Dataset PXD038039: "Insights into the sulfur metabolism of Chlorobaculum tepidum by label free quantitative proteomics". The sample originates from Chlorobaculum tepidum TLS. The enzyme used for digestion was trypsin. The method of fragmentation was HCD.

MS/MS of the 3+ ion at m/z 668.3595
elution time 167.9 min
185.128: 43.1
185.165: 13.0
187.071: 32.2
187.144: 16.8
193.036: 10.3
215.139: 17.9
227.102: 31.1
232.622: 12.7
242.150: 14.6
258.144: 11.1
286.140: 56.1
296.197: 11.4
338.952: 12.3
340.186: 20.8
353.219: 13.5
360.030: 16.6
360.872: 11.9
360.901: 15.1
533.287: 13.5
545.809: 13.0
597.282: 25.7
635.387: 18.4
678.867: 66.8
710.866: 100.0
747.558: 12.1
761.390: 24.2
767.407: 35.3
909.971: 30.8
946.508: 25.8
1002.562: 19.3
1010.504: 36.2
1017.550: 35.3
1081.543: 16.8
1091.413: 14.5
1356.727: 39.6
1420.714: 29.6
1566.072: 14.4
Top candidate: AIGEVLPELAGKLDGFAM(+15.99)R (very likely, 90%)
Matched intensity: 64%
Bond coverage: 7 of 18
Observed mass: 2002.057 Da
Stretches of unproven order: A1-I2, E4-V5, P7-L9, G11-D14, G15-R19
Marked peaks: 710.866: y13^2, 678.867: y13-CH4SO^2, 286.140: int(GEV), 185.128: b2, 1356.727: y13-CH4SO, 1010.504: y9, 1017.550: y10-CH4SO, 767.407: y14^2, 909.971: y17^2, 1420.714: y13, 946.508: y9-CH4SO, 597.282: y5, 761.390: y7-CH4SO, 340.186: int(LPE), 1081.543: y10, 242.150: b3